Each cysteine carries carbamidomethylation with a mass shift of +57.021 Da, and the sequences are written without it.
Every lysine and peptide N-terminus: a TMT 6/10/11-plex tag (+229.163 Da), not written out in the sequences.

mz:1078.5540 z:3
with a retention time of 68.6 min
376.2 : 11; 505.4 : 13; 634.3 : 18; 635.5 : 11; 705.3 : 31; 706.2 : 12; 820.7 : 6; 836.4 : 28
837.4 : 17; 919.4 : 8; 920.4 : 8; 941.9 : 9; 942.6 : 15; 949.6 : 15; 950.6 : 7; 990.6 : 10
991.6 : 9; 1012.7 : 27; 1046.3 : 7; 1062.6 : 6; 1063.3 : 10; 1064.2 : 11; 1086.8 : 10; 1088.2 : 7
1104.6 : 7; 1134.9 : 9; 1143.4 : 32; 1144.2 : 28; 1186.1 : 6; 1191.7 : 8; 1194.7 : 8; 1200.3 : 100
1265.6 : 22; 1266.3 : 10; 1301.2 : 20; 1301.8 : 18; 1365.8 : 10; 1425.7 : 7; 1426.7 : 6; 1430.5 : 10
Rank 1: PYGTVTAANSSFLTDGASAMLIMAEEK, good, 90%
Modified residues: only the fixed ones
Elemental formula: C136[13C]8H231N31[15N]2O46S2
Calculated mass: 3232.6401 Da
Share of listed intensity explained: 43%
Backbone bonds with an ion: 14 of 26
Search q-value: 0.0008
Protein: Trifunctional enzyme subunit beta, mitochondrial (HADHB, P55084)
Protein's organism: Homo sapiens
Identified fragments:
  1143.4 b21++
  705.3 y4
  836.4 y5
  634.3 y3
  837.4 y5 13C
  949.6 y6
  505.4 y2
  706.2 y4 13C
  376.2 y1
  1086.8 b20++
  990.6 b8
  941.9 b17++
  919.4 b7
  1191.7 b10
  1104.6 b9
  950.6 y6 13C
  1425.7 b12
  1426.7 b12 13C
  820.7 b14++
  1062.6 y7

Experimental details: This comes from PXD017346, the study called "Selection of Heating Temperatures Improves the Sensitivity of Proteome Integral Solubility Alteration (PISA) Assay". Derived from Homo sapiens. Sample conditions: material: cell line lysate. Protein cleavage by trypsin. MS2 spectra: CID, acquired on Orbitrap Fusion. Fragment masses are of low resolution, good to about 0.5 m/z.